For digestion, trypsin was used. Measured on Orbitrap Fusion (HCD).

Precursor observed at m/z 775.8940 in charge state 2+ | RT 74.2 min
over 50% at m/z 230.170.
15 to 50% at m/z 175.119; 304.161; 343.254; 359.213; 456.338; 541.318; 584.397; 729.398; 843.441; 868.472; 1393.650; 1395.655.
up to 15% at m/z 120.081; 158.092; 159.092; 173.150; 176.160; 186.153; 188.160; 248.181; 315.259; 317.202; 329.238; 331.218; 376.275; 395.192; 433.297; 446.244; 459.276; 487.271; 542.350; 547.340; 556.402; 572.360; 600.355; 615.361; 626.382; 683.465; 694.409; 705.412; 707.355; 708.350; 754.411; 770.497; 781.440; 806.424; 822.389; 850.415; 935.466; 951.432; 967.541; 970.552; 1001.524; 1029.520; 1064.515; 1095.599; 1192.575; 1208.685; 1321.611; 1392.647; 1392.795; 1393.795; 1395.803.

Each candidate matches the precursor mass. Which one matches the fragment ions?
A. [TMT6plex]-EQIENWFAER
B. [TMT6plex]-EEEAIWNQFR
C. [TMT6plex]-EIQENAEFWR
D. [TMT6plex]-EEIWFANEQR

A, that is, [TMT6plex]-EQIENWFAER.

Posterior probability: 99%
Fragment ions: 120.08 (immonium F) | 158.09 (y(1)-NH3) | 159.09 (immonium W) | 175.12 (y(1)) | 230.17 (tag ion) | 304.16 (y(2)) | 331.22 (a(1)) | 359.21 (b(1)) | 459.28 (a(2)) | 487.27 (b(2)) | 572.36 (a(3)) | 600.36 (b(3)) | 708.35 (y(5)) | 729.40 (b(4)) | 822.39 (y(6)) | 843.44 (b(5)) | 951.43 (y(7)) | 1001.52 (a(6)) | 1029.52 (b(6)) | 1064.52 (y(8)) | 1192.58 (y(9))
Further peaks fit a co-eluting peptide: [TMT6plex]-SEFGGVEPPVFR/2 at m/z 775.42, with 446.24 (b(2)) | 615.36 (y(5)) | 707.36 (b(5)) | 806.42 (b(6)) | 935.47 (b(7))